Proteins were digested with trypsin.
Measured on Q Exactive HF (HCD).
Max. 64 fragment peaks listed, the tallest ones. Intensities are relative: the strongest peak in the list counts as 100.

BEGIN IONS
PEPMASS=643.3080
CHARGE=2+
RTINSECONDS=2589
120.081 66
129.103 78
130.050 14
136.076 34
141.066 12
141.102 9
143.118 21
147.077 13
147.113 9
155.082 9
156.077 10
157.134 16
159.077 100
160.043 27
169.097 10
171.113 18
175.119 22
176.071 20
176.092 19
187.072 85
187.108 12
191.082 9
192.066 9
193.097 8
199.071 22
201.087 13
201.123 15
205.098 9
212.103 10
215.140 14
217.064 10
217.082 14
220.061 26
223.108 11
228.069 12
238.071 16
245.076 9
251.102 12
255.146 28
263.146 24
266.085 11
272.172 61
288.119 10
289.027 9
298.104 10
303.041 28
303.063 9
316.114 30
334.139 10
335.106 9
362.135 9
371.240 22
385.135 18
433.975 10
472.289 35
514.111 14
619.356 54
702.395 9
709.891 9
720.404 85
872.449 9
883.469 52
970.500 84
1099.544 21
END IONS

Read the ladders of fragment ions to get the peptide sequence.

Neutral mass 1284.601 Da (precursor m/z 643.3080, 2+).

y ions read from the C-terminal end; the starting point is water plus a proton (19.018):
y1 175.119: +156.101 = R
y2 272.172: +97.053 = P
y3 371.240: +99.068 = V
y4 472.289: +101.049 = T
y5 619.356: +147.067 = F
y6 720.404: +101.048 = T
y7 883.469: +163.065 = Y
y8 970.500: +87.031 = S
y9 1099.544: +129.044 = E
From the last y ion to the intact peptide (MH+): 186.06 = a gap that may be W, or A + D, or E + G (this step gives no order)

b series (read from the N-terminus; start 1.007, a proton):
b(n) 187.072: +186.065 = a gap that may be W, or A + D, or E + G (this step gives no order)
b(n) 316.114: +129.042 = E

Result: [186.065 Da]ESYTFTVPR, incomplete where a mass is shown.

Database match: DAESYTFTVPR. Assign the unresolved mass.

186.065 Da is DA, whose residues add up to 186.064.
Calculated mass 1284.599 Da; observed 1284.601 Da.

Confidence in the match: secure
Labelled peaks:
ion	m/z
imm(F)	120.08
imm(Y)	136.08
a2	159.08
y1	175.12
b2	187.07
int(ES-H2O)	199.07
int(AE)	201.09
int(TV)	201.12
int(ES)	217.08
int(SY-CO)	223.11
int(SY)	251.10
y2-NH3	255.15
y2	272.17
a3	288.12
b3-H2O	298.10
b3	316.11
y3	371.24
b4-H2O	385.14
y4	472.29
y5	619.36
y6-H2O	702.40
y6	720.40
y7	883.47
y8	970.50
y9	1099.54